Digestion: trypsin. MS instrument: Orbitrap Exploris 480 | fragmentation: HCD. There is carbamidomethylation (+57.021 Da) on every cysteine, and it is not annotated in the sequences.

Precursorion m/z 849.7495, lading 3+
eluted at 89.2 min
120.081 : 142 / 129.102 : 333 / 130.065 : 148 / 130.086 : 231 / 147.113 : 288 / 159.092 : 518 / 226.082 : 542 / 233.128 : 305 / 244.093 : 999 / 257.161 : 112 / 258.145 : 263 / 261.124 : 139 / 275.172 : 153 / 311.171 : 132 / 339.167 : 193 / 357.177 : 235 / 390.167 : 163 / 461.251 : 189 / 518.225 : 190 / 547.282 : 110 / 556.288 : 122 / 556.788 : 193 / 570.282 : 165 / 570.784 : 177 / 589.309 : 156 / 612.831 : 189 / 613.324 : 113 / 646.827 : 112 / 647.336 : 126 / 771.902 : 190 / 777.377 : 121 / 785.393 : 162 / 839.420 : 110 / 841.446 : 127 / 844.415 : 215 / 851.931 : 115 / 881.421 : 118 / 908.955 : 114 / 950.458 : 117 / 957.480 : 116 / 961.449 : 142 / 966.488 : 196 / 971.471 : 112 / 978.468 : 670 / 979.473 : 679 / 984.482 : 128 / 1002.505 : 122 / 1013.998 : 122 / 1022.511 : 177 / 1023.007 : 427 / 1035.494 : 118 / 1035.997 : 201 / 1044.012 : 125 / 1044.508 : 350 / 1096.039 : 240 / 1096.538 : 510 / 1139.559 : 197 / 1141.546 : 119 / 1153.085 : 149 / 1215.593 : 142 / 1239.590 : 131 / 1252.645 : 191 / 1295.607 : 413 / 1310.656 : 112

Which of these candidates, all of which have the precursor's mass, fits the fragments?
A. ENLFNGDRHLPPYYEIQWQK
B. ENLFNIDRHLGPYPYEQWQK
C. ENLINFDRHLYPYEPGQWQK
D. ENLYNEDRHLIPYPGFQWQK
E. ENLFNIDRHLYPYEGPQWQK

The peptide is ENLFNIDRHLGPYPYEQWQK (B).

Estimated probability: 99%
Interpreted peaks: y1 +K (147.113), y2 +Q (275.172), y3 +W (461.251), y4 +Q (589.309), y6 +YE (881.421), y7 +P (978.468), y8 +Y (1141.546), y10 +GP (1295.607), y14++ (908.955), y16++ +NI (1022.511), y17++ +F (1096.039), b2 +EN (244.093), b3 +L (357.177), b8 (1002.505), b9 +H (1139.559), b9++ (570.282), b10 +L (1252.645), b13++ +GPY (785.393), b17++ (1044.012), y1-H2O (129.102), y1-NH3 (130.086), y2-H2O (257.161), y2-NH3 (258.145), y7-NH3 (961.449), y16-NH3++ (1013.998), b2-H2O (226.082), b3-H2O (339.167), b8-H2O (984.482), b11-NH3++ (646.827), b16-NH3++ (971.471), b17-NH3++ (1035.494), internal PY-CO (233.128), internal PY (261.124), internal PYE (390.167), internal PYEQ (518.225), immonium F (120.081), immonium W (159.092), b9++ M+1 (570.784), y7 M+1 (979.473), y16++ M+1 (1023.007), b17-NH3++ M+1 (1035.997), y17++ M+1 (1096.538)